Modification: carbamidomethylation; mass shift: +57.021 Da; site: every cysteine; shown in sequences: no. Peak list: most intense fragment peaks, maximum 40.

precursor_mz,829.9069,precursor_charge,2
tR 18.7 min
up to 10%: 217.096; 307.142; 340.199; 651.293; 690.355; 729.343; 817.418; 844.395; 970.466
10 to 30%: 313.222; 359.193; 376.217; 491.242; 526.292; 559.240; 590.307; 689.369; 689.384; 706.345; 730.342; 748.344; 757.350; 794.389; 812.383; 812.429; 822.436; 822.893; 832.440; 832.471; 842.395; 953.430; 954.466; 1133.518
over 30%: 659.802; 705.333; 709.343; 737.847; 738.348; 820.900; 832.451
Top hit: AIGVGQYQHDVDQTK
Estimated confidence: near certain, 99%
Elemental formula: C71H111N21O25
Precursor error: -4.1 ppm
Intensity explained: 71%
Cleavages seen: 12 of 14
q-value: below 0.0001
Residues the ladder does not order: G5-Q6, T14-K15
Peak annotations: 376.217 is y3, 491.242 is y4, 590.307 is y5, 705.333 is y6, 842.395 is y7, 970.466 is y8, 1133.518 is y9, 659.802 is y11²⁺, 709.343 is y12²⁺, 737.847 is y13²⁺, 794.389 is y14²⁺, 526.292 is b6, 689.369 is b7, 817.418 is b8, 954.466 is b9, 706.345 is b13²⁺, 359.193 is y3-NH3, 953.430 is y8-NH3, 651.293 is y11-NH3²⁺, 729.343 is y13-NH3²⁺, 748.344 is b14-NH3²⁺, 820.900 is precursor-H2O²⁺, 738.348 is y13²⁺ 13C

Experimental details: Derived from Flavobacterium sp. F52. Experimental condition: strain: DSM2064 (UW101); material: whole cells; medium: minimal A medium with glucose. The protein sample was treated with trypsin for digestion. Instrument used: Orbitrap Fusion.